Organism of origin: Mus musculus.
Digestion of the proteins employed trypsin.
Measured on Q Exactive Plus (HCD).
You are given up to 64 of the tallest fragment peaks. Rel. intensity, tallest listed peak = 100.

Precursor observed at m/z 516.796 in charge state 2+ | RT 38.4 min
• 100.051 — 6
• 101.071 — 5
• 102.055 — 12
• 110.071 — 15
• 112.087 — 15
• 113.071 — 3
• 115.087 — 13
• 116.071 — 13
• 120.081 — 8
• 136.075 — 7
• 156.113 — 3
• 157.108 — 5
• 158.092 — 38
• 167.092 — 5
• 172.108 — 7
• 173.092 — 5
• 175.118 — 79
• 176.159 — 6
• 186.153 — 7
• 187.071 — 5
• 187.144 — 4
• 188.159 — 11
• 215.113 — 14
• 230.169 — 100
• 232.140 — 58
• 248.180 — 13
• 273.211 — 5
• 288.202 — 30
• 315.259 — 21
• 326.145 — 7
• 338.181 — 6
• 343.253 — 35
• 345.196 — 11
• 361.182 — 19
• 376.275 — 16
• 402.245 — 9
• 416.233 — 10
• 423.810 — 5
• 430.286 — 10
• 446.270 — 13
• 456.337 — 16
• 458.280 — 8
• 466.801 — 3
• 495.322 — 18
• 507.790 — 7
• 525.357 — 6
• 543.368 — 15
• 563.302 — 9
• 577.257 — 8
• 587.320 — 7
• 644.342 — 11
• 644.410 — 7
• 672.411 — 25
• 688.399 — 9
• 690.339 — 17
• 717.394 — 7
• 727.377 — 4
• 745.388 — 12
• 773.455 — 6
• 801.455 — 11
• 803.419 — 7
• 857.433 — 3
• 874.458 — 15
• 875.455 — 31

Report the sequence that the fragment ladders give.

The neutral mass of the precursor (m/z 516.796, 2+) is 1031.577 Da.

y series, C-terminal residue first, counted from water plus a proton (19.018):
y1 175.118: +156.100 = R
y2 232.140: +57.022 = G
y3 361.182: +129.042 = E
y5 577.257: +216.075 = possibly D + T, or E + S
y6 690.339: +113.082 = L/I
Final y -> MH+: 342.25 = L/I with the terminal +229.16

The b-ion series, read from the N-terminus, with a start of 1.007 (one proton):
b1 343.253: +342.246 = L/I with the terminal +229.16
b2 456.337: +113.084 = L/I
b3 543.368: +87.031 = S
b4 672.411: +129.043 = E
b5 801.455: +129.044 = E
MH+ less water exceeds the last b ion by 213.12, corresponding to possibly G + R, or N + V

The match is (+229.16)-ILSEEGR (calculated mass 1031.581 Da). The mass differences alone cannot distinguish L from I.

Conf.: secure
Peak assignments:
* 102.06 = imm E
* 112.09 = imm R-NH3
* 157.11 = y1-H2O
* 158.09 = y1-NH3
* 175.12 = y1
* 187.07 = int. EG
* 215.11 = y2-NH3
* 230.17 = whole tag
* 232.14 = y2
* 315.26 = a1
* 343.25 = b1
* 361.18 = y3
* 456.34 = b2
* 507.79 = parent-H2O++
* 525.36 = b3-H2O
* 543.37 = b3
* 577.26 = y5
* 672.41 = b4
* 690.34 = y6
* 773.46 = a5
* 801.46 = b5